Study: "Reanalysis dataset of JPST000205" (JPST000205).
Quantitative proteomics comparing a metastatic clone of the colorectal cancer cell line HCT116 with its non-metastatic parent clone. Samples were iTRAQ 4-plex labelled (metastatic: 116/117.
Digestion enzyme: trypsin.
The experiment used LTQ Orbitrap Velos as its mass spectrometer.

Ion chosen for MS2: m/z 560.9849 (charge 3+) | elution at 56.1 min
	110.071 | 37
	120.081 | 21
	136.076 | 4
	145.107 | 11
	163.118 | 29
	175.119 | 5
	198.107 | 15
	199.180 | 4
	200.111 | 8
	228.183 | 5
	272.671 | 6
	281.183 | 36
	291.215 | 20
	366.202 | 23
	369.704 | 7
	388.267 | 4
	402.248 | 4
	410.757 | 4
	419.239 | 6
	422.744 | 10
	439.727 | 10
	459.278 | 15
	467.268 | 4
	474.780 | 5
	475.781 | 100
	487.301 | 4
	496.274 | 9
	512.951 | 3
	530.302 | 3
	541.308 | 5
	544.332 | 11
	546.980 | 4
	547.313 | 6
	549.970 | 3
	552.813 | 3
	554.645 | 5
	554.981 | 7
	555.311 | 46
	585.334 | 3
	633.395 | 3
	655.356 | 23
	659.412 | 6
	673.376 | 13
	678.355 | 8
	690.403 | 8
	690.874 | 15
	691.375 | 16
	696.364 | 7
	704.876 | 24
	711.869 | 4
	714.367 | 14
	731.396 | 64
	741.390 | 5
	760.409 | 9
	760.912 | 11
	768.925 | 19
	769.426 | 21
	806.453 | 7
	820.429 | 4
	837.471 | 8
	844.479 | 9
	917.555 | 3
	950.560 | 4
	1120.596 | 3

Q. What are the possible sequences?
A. [iTRAQ4plex]-RAPFDLFENRK[iTRAQ4plex] (0.99)

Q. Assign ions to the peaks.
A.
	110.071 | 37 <none>
	120.081 | 21 <imm(F)>
	136.076 | 4 <none>
	145.107 | 11 <cleaved tag>
	163.118 | 29 <none>
	175.119 | 5 <none>
	198.107 | 15 <none>
	199.180 | 4 <none>
	200.111 | 8 <none>
	228.183 | 5 <none>
	272.671 | 6 <y3-NH3++>
	281.183 | 36 <y3++>
	291.215 | 20 <y1>
	366.202 | 23 <b5++>
	369.704 | 7 <none>
	388.267 | 4 <none>
	402.248 | 4 <none>
	410.757 | 4 <none>
	419.239 | 6 <y5++>
	422.744 | 10 <b6++>
	439.727 | 10 <none>
	459.278 | 15 <none>
	467.268 | 4 <y6-NH3++>
	474.780 | 5 <none>
	475.781 | 100 <y6++>
	487.301 | 4 <none>
	496.274 | 9 <b7++>
	512.951 | 3 <none>
	530.302 | 3 <none>
	541.308 | 5 <none>
	544.332 | 11 <y3-NH3>
	546.980 | 4 <none>
	547.313 | 6 <none>
	549.970 | 3 <none>
	552.813 | 3 <none>
	554.645 | 5 <none>
	554.981 | 7 <precursor-H2O+++>
	555.311 | 46 <precursor-NH3+++>
	585.334 | 3 <none>
	633.395 | 3 <none>
	655.356 | 23 <y9++>
	659.412 | 6 <none>
	673.376 | 13 <y4-NH3>
	678.355 | 8 <none>
	690.403 | 8 <y4>
	690.874 | 15 <y10++>
	691.375 | 16 <y10++ M+1>
	696.364 | 7 <none>
	704.876 | 24 <none>
	711.869 | 4 <none>
	714.367 | 14 <b5-NH3>
	731.396 | 64 <b5>
	741.390 | 5 <none>
	760.409 | 9 <none>
	760.912 | 11 <none>
	768.925 | 19 <none>
	769.426 | 21 <none>
	806.453 | 7 <none>
	820.429 | 4 <none>
	837.471 | 8 <y5>
	844.479 | 9 <b6>
	917.555 | 3 <none>
	950.560 | 4 <y6>
	1120.596 | 3 <b8>

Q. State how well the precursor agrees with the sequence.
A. Referenced to the computed m/z of 560.9856, the error is -1.3 ppm.